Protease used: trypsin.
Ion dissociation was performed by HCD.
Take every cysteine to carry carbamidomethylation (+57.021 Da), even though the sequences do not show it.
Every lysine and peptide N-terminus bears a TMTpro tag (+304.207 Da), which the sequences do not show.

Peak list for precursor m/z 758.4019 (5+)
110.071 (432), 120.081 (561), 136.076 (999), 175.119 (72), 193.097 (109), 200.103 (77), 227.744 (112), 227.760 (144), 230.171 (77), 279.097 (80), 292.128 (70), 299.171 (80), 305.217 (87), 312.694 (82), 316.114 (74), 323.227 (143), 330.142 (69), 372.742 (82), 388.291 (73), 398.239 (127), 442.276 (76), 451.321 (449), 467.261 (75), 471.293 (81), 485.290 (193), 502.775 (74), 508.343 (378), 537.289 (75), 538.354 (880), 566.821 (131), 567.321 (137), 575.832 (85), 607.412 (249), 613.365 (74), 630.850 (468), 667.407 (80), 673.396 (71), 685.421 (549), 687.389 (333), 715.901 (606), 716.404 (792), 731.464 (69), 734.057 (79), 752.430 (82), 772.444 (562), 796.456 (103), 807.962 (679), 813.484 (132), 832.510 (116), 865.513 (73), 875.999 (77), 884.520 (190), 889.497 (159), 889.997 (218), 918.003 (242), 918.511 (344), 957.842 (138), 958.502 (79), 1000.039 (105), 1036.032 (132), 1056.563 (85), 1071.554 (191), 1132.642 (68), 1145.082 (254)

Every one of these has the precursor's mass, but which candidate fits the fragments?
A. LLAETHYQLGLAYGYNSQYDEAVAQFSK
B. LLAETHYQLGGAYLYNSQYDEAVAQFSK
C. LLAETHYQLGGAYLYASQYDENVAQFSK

LLAETHYQLGLAYGYNSQYDEAVAQFSK, choice A. Matched b and y ions by option: 18 for A, 15 for B and 14 for C.

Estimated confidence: 90%
Annotation:
y1 451.321
y2 538.354
y3 685.421
y4 813.484
y5 884.520
b4 731.464
b5 832.510
b6(2+) 485.290
b7 1132.642
b7(2+) 566.821
b8(2+) 630.850
b9(2+) 687.389
b10(2+) 715.901
b11(2+) 772.444
b12(2+) 807.962
b13(2+) 889.497
b14(2+) 918.003
b16(2+) 1056.563
y3-H2O 667.407
y4-NH3 796.456
y4-H2O(2+) 398.239
int. AQ 200.103
int. YD 279.097
int. YQ 292.128
int. QLG 299.171
int. DEA 316.114
int. NSQ 330.142
Imm-H 110.071
Imm-F 120.081
Imm-Y 136.076
cleaved tag 305.217
b7(2+) M+1 567.321
b10(2+) M+1 716.404
b13(2+) M+1 889.997
b14(2+) M+1 918.511